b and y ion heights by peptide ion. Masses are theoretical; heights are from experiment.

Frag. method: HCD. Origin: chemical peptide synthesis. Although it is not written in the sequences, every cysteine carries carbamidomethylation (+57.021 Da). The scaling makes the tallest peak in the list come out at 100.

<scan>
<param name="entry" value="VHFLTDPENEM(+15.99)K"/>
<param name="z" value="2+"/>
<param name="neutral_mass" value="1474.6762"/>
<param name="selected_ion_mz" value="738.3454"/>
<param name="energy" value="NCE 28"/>
<MZ>147.113 237.135 294.148 384.203 423.191 497.287 537.234 591.775 598.335 688.811 713.362 763.329 878.356 939.457 979.404 1053.500 1092.488 1182.543 1239.556 1329.578</MZ>
<relInt>3.0 100.0 9.0 56.0 2.0 13.0 6.0 2.0 5.0 34.0 22.0 53.0 9.0 3.0 22.0 2.0 25.0 4.0 55.0 1.0</relInt>
<annotation>"y_1" "b_2" "y_2" "b_3" "y_3" "b_4" "y_4" "b_10++" "b_5" "y_11++" "b_6" "y_6" "y_7" "b_8" "y_8" "b_9" "y_9" "b_10" "y_10" "b_11"</annotation>
</scan>

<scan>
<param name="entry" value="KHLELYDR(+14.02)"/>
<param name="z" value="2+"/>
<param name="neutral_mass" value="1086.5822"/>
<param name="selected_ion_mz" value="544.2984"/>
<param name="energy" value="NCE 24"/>
<MZ>189.135 266.161 379.245 467.225 480.251 508.288 580.309 621.372 709.352 822.436 899.462 959.495</MZ>
<relInt>5.0 7.0 4.0 2.0 100.0 1.0 4.0 1.0 10.0 25.0 3.0 8.0</relInt>
<annotation>"y_1" "b_2" "b_3" "y_3" "y_7++" "b_4" "y_4" "b_5" "y_5" "y_6" "b_7" "y_7"</annotation>
</scan>

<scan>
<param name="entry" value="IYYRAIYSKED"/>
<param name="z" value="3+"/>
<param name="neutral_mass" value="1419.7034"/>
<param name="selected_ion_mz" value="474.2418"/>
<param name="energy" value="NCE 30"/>
<MZ>134.045 263.087 277.155 298.663 321.142 334.182 391.182 478.214 491.254 515.771 572.785 596.319 641.278 654.317 667.356 780.440 825.399</MZ>
<relInt>4.0 8.0 7.0 1.0 2.0 2.0 14.0 13.0 3.0 1.0 85.0 2.0 12.0 100.0 28.0 3.0 1.0</relInt>
<annotation>"y_1" "y_2" "b_2" "b_4++" "y_5++" "b_5++" "y_3" "y_4" "y_8++" "b_8++" "y_9++" "b_4" "y_5" "y_10++" "b_5" "b_6" "y_7"</annotation>
</scan>

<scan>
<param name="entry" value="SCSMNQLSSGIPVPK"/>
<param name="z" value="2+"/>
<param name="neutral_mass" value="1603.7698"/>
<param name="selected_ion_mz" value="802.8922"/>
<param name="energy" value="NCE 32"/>
<MZ>147.113 244.166 248.070 335.102 343.234 440.287 466.142 553.371 580.185 610.392 697.424 708.244 784.456 821.328 897.540 1025.599 1139.642 1165.498 1270.682 1357.714</MZ>
<relInt>9.0 100.0 19.0 17.0 3.0 63.0 2.0 2.0 4.0 3.0 9.0 6.0 32.0 3.0 22.0 8.0 13.0 3.0 6.0 10.0</relInt>
<annotation>"y_1" "y_2" "b_2" "b_3" "y_3" "y_4" "b_4" "y_5" "b_5" "y_6" "y_7" "b_6" "y_8" "b_7" "y_9" "y_10" "y_11" "b_11" "y_12" "y_13"</annotation>
</scan>

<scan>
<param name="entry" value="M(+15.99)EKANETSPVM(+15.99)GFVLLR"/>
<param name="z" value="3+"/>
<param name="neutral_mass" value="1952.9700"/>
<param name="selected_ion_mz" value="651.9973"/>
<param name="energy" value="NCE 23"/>
<MZ>175.119 288.203 360.155 401.287 410.679 426.244 454.195 475.778 500.355 502.721 524.305 552.255 567.821 590.260 625.773 647.424 654.284 704.445 719.303 727.818 820.351 851.481 907.383 950.549 1047.602 1103.504 1134.634</MZ>
<relInt>3.0 3.0 1.0 5.0 5.0 8.0 6.0 1.0 7.0 4.0 100.0 7.0 14.0 2.0 5.0 4.0 2.0 24.0 4.0 1.0 6.0 26.0 28.0 5.0 13.0 3.0 2.0</relInt>
<annotation>"y_1" "y_2" "b_6++" "y_3" "b_7++" "y_7++" "b_8++" "y_8++" "y_4" "b_9++" "y_9++" "b_10++" "y_10++" "b_5" "b_11++" "y_5" "b_12++" "y_6" "b_6" "b_13++" "b_7" "y_7" "b_8" "y_8" "y_9" "b_10" "y_10"</annotation>
</scan>

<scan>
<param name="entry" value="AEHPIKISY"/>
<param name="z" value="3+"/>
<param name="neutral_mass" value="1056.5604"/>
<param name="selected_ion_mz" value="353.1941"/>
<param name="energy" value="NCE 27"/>
<MZ>169.577 182.081 201.087 269.113 338.146 360.718 382.197 395.235 429.248 435.199 438.751 493.769 510.292 548.283 623.376 720.429</MZ>
<relInt>4.0 33.0 3.0 25.0 23.0 31.0 4.0 2.0 21.0 1.0 2.0 26.0 30.0 5.0 11.0 100.0</relInt>
<annotation>"b_3++" "y_1" "b_2" "y_2" "b_3" "y_6++" "y_3" "b_7++" "y_7++" "b_4" "b_8++" "y_8++" "y_4" "b_5" "y_5" "y_6"</annotation>
</scan>

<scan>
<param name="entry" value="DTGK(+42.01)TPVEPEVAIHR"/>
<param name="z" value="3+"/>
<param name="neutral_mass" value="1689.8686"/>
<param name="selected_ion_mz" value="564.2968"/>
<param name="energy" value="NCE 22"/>
<MZ>217.082 298.187 371.193 411.235 425.262 444.209 475.756 496.299 545.257 573.817 595.367 624.341 709.394 737.904 741.378 821.463 870.420 950.505 1146.627</MZ>
<relInt>13.0 2.0 1.0 35.0 3.0 17.0 4.0 6.0 14.0 69.0 4.0 100.0 9.0 55.0 2.0 18.0 4.0 4.0 3.0</relInt>
<annotation>"b_2" "y_5++" "b_7++" "y_7++" "y_3" "b_4" "y_8++" "y_4" "b_5" "y_10++" "y_5" "y_11++" "y_12++" "y_13++" "b_7" "y_7" "b_8" "y_8" "y_10"</annotation>
</scan>

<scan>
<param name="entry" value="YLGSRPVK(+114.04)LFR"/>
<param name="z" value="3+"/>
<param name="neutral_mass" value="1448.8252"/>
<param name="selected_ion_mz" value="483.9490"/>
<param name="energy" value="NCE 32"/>
<MZ>175.119 277.155 435.271 437.269 558.835 587.346 643.888 873.531</MZ>
<relInt>5.0 4.0 1.0 1.0 4.0 100.0 36.0 6.0</relInt>
<annotation>"y_1" "b_2" "y_3" "y_6++" "y_8++" "y_9++" "y_10++" "y_6"</annotation>
</scan>

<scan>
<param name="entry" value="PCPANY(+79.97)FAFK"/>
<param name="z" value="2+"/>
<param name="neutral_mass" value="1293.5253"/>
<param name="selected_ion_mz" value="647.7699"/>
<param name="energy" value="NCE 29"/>
<MZ>147.113 258.091 294.181 365.218 426.181 512.287 519.228 599.244 755.316 783.253 869.359 930.322 940.396 1001.359 1037.449 1148.427 1197.480</MZ>
<relInt>6.0 54.0 6.0 2.0 1.0 3.0 20.0 19.0 3.0 2.0 6.0 1.0 6.0 3.0 100.0 2.0 3.0</relInt>
<annotation>"y_1" "b_2" "y_2" "y_3" "b_4" "y_4" "y_8++" "y_9++" "y_5" "b_6" "y_6" "b_7" "y_7" "b_8" "y_8" "b_9" "y_9"</annotation>
</scan>

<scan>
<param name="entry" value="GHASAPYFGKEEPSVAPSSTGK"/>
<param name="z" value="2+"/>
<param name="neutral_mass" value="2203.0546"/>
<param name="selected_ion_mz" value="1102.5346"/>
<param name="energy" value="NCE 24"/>
<MZ>195.088 266.125 305.182 353.157 392.214 424.194 479.246 576.299 647.336 684.310 814.889 831.378 888.400 890.941 926.460 930.489 950.447 969.976 1000.971 1005.494 1016.495 1059.532 1145.537 1188.574 1274.580 1316.669 1373.691 1520.759 1557.733 1628.770 1780.875</MZ>
<relInt>19.0 23.0 8.0 15.0 9.0 80.0 7.0 100.0 44.0 11.0 5.0 17.0 5.0 15.0 10.0 47.0 7.0 20.0 6.0 36.0 10.0 13.0 8.0 13.0 34.0 6.0 20.0 9.0 26.0 36.0 63.0</relInt>
<annotation>"b_2" "b_3" "y_3" "b_4" "y_4" "b_5" "y_5" "y_6" "y_7" "b_7" "b_16++" "b_8" "b_9" "y_17++" "y_18++" "y_10" "b_19++" "y_19++" "b_20++" "y_20++" "b_10" "y_11" "b_11" "y_12" "b_12" "y_13" "y_14" "y_15" "b_15" "b_16" "y_17"</annotation>
</scan>